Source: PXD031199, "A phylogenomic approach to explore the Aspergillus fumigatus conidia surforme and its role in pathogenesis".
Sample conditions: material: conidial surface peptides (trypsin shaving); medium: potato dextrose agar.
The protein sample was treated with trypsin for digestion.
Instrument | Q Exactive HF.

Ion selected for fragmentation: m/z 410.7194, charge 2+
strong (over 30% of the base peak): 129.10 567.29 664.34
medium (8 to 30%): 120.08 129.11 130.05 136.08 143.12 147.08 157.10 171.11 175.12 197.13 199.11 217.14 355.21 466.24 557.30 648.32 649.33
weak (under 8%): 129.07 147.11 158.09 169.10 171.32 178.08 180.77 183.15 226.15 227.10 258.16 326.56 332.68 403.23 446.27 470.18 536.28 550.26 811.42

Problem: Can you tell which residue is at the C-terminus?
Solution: It is glutamine (Q).

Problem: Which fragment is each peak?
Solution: {"129.07": "y1-18", "129.10": "a2", "129.11": "Imm-R", "130.05": "y1-17", "136.08": "Imm-Y", "147.08": "y1", "157.10": "b2", "171.11": "int PT-28", "197.13": "int VP", "199.11": "int PT", "226.15": "a3", "258.16": "int TR", "332.68": "y5^2+", "466.24": "y3", "550.26": "y4-17", "567.29": "y4", "664.34": "y5"}

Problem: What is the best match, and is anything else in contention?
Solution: GVPTRYQ (prob. 90%)

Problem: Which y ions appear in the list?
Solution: y1, y3, y4 and y5.